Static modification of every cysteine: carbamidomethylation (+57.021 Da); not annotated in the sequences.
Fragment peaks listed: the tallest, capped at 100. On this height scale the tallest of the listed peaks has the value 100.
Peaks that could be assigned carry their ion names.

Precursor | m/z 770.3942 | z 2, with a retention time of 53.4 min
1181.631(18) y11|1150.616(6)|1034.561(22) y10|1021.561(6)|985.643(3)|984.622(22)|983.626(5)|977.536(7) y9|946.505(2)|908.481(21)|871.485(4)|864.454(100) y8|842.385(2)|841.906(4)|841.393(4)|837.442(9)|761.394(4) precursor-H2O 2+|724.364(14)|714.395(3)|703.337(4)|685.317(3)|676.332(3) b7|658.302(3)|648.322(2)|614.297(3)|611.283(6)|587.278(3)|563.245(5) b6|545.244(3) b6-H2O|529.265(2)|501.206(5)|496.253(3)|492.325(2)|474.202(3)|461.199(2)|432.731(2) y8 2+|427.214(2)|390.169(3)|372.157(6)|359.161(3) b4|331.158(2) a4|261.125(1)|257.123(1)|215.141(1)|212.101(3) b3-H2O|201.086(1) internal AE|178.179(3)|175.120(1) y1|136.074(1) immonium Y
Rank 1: ASAEFGIPTGTLYGR
Confidence in the match: fairly high
Other contenders: none
Mods: none
Elemental formula: C69H106N18O22
Monoisotopic mass: 1538.7729 Da
Precursor mass error: +0.6 ppm
Share of listed intensity explained: 52%
Bond coverage: 5 of 14
Source protein: Pipsqueak, isoform O (psq, A0A6M3Q7H0)
Location: 842-856
Precursor neutral mass: 1538.774 Da
Order not fixed by the main ion series: A1-E4, P8-G14

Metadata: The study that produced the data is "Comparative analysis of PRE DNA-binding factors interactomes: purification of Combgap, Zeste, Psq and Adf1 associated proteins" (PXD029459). Source organism: Drosophila melanogaster. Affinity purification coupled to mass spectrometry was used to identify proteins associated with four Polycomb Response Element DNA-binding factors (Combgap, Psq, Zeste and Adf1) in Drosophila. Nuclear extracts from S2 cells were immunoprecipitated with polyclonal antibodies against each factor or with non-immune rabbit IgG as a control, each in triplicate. Recorded for this sample: strain: S2 cells; material: nuclear extract; extract: immunoprecipitation eluate. For digestion, trypsin was used. Which instrument? Orbitrap Fusion Lumos.